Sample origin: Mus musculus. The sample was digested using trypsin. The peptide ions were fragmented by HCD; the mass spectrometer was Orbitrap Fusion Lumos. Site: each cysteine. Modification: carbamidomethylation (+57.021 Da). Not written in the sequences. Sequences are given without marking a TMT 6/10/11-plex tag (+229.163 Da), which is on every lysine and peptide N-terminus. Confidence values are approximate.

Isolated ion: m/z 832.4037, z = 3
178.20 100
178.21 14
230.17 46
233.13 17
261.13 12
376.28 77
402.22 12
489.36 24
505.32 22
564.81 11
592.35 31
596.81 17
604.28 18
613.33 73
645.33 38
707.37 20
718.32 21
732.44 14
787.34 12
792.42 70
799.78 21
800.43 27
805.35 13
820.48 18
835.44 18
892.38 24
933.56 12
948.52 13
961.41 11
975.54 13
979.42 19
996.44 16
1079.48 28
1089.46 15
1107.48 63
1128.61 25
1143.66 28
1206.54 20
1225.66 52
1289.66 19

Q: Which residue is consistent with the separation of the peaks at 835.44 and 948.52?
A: Spacing 113.08 -> leucine or isoleucine (L/I), residue mass 113.08.

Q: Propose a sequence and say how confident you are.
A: GDSDNSSSQVPPM[+15.9949]LQDTDK
Confidence in the match: 98%

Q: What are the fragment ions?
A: 230.17 -> tag ion; 233.13 -> int M[+15.9949]L-CO; 261.13 -> int M[+15.9949]L; 376.28 -> y1; 402.22 -> b2; 564.81 -> y8-CH4SO^2; 592.35 -> y3; 596.81 -> y8^2; 604.28 -> b4; 613.33 -> y9-CH4SO^2; 645.33 -> y9^2; 707.37 -> y4; 718.32 -> b5; 787.34 -> b6-H2O; 805.35 -> b6; 835.44 -> y5; 892.38 -> b7; 948.52 -> y6; 961.41 -> b8-H2O; 979.42 -> b8; 1079.48 -> a9; 1089.46 -> b9-H2O; 1107.48 -> b9; 1128.61 -> y8-CH4SO; 1206.54 -> b10; 1225.66 -> y9-CH4SO; 1289.66 -> y9

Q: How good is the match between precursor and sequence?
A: With a calculated m/z of 832.4039, the error comes to -0.3 ppm.

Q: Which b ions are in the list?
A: b2, b4, b5, b6, b7, b8, b9 and b10.

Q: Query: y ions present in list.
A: y1, y3, y4, y5, y6, y8 and y9.

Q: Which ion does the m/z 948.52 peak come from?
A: m/z 948.52 is labelled y6, which refers to the last 6 residues (LQDTDK), charge 1+.